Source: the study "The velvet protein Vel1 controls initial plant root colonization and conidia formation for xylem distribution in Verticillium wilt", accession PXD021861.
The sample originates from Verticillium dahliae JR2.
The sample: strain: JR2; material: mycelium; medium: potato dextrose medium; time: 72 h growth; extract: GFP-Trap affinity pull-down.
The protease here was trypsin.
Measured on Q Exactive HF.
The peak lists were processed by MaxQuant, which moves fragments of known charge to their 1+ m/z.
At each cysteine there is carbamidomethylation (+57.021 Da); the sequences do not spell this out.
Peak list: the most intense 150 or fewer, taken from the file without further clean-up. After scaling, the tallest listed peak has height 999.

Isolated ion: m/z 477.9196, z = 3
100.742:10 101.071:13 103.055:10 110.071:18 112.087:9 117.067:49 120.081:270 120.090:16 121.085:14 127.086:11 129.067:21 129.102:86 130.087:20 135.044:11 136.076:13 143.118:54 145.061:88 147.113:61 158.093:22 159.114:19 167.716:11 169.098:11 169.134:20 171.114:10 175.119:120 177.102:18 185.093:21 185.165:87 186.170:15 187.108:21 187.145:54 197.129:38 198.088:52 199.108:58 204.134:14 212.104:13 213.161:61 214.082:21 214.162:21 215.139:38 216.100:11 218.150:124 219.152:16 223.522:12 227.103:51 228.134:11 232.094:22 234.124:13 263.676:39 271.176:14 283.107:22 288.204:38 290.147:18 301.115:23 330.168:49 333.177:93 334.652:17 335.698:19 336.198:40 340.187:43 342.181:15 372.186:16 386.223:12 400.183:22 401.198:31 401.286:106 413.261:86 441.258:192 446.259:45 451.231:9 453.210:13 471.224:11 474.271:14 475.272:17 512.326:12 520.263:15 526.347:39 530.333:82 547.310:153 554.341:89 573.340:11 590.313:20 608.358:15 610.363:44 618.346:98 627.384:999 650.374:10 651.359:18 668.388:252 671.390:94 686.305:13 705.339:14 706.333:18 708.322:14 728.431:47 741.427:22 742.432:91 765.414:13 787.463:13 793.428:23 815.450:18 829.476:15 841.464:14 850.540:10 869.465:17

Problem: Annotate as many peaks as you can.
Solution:
Imm-R-NH3 112.087
a2 117.067
b2 145.061
y1-NH3 158.093
y1 175.119
b3-H2O 214.082
b3 232.094
y2-NH3 271.176
y2 288.204
b4-H2O 301.115
PEL internal 340.187
SVAN internal 372.186
b5-H2O 400.183
y3 401.286
b6-H2O 471.224
y4 530.333
y5-NH3 610.363
y5 627.384
b8-H2O 686.305
y6 728.431
y7 829.476

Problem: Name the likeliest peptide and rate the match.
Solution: SGSSVANTTPELLR (confidence 99%)